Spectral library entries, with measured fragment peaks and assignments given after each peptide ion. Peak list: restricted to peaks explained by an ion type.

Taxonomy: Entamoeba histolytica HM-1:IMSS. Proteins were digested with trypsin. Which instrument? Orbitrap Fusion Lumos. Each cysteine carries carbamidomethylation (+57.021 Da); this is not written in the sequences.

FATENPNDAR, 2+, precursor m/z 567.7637
120.081	100	Imm-F
175.119	54	y1+
191.118	51	a2+
219.113	32	b2+
246.156	69	y2+
572.277	88	y5+
686.323	77	y6+
815.371	25	y7+
916.418	55	y8+
987.445	32	y9+
Confidence: firm, 99%

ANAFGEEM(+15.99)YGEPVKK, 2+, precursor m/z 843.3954
158.092	10	a2+
169.061	20	b2-NH3+
186.087	100	b2+
187.071	7	GE internal
197.129	6	PV internal
257.125	87	b3+
275.208	29	y2+
325.223	23	PVK internal
471.329	84	y4+
609.802	7	y11-CH4SO++
641.803	13	y11++
657.392	22	y6+
683.337	12	y12-CH4SO++
715.337	22	y12++
750.856	13	y13++
811.394	13	p-CH4SO++
820.458	19	y7+
834.883	8	p-NH3++
903.493	12	y8-CH4SO+
967.490	12	y8+
1096.532	20	y9+
1161.575	10	y10-CH4SO+
1218.599	58	y11-CH4SO+
1225.577	11	y10+
1264.588	7	y11-H2O+
1282.598	66	y11+
1365.665	20	y12-CH4SO+
1429.665	16	y12+
1436.704	10	y13-CH4SO+
1500.698	11	y13+
Confidence: firm, 99%

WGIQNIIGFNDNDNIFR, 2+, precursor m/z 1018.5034
159.092	23	Imm-W
175.119	19	y1+
228.135	11	NI internal
242.150	11	IQ internal
243.109	9	QN internal
244.108	22	b2+
356.193	15	IQN internal
549.315	17	y4+
582.263	21	b5-NH3+
664.342	9	y5+
695.353	14	b6-NH3+
712.378	9	b6+
778.384	13	y6+
1007.448	16	y8+
1154.515	14	y9+
1194.524	8	y10-NH3+
1211.543	100	y10+
1324.626	83	y11+
1437.708	24	y12+
1551.745	22	y13+
1679.807	10	y14+
1680.808	12	y14+ isotope
Confidence: firm, 99%

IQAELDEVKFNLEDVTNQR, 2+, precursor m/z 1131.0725
175.119	16	y1+
225.123	9	b2-NH3+
242.150	46	b2+
313.187	23	b3+
329.146	12	QAE internal
358.161	9	ELD internal
417.221	9	y3+
442.230	28	b4+
518.268	21	y4+
617.336	48	y5+
670.340	12	b6+
732.362	22	y6+
799.383	16	b7+
861.405	25	y7+
898.452	13	b8+
910.462	11	y15++
974.489	22	y8+
1010.503	25	y17++
1066.020	9	y18-NH3++
1071.504	8	y9-NH3+
1088.532	52	y9+
1122.068	11	p-H2O++
1122.563	29	p-NH3++
1173.614	15	b10+
1235.600	99	y10+
1287.657	8	b11+
1346.671	9	y11-NH3+
1363.696	100	y11+
1462.764	37	y12+
1591.806	28	y13+
1644.810	10	b14+
1706.833	38	y14+
1819.919	19	y15+
2019.998	17	y17+
Confidence: firm, 99%

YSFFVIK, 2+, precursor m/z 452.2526
120.081	33	Imm-F
129.102	8	y1-H2O+
130.086	5	y1-NH3+
136.076	100	Imm-Y
147.113	12	y1+
207.114	2	SF-CO internal
219.149	3	FV-CO internal
223.108	14	a2+
233.092	2	b2-H2O+
235.107	5	SF internal
247.144	4	FV internal
251.103	4	b2+
260.197	12	y2+
267.150	3	FF-CO internal
295.144	7	FF internal
359.266	6	y3+
382.176	13	SFF internal
394.212	6	FFV internal
481.244	8	SFFV internal
506.335	6	y4+
653.402	11	y5+
740.432	16	y6+
Confidence: firm, 99%

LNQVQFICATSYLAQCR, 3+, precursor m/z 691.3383
175.119	26	y1+
200.139	64	a2+
228.134	60	b2+
356.192	30	b3+
463.206	25	y3+
534.245	100	y4+
647.329	71	y5+
730.388	33	b6+
810.392	56	y6+
843.468	26	b7+
897.422	56	y7+
998.470	40	y8+
1229.530	23	y10+
Confidence: firm, 99%